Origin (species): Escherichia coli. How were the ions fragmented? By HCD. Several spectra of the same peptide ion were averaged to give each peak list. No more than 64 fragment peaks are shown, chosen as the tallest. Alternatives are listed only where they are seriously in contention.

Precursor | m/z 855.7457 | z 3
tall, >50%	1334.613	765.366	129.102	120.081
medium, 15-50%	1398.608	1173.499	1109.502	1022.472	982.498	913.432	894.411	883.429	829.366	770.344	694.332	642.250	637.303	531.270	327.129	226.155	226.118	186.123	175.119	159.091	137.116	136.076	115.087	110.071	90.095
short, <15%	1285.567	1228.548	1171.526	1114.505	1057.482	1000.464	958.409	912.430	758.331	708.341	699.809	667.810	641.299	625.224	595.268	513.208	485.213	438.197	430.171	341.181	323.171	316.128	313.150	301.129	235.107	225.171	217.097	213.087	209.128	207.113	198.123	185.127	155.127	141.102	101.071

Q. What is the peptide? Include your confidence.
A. KPDNWEIVGKPQSQEAYGCM[Oxidation]LR - 0.99

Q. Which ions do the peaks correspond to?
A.
mz,ion
101.071,imm(Q)
136.076,imm(Y)
159.091,imm(W)
175.119,y1
209.128,b2-NH3
226.155,b2
313.150,internal PQS
323.171,b3-H2O
327.129,internal PDN
341.181,b3
430.171,internal NWE
438.197,b4-NH3
513.208,internal PDNW
531.270,y5-CH4SO
595.268,y5
641.299,b5
642.250,internal PDNWE
667.810,y12-CH4SO^2
694.332,y6-CH4SO
699.809,y12^2
758.331,y6
765.366,y7-CH4SO
770.344,b6
829.366,y7
883.429,b7
894.411,y8-CH4SO
958.409,y8
982.498,b8
1022.472,y9-CH4SO
1057.482,b19-NH3^2
1109.502,y10-CH4SO
1173.499,y10
1334.613,y12-CH4SO
1398.608,y12

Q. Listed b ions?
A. b2, b3, b5, b6, b7 and b8.

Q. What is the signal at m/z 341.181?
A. m/z 341.181, ion b3, the first 3 residues (KPD), charge 1+.

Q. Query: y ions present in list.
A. y1, y5, y6, y7, y8, y10 and y12.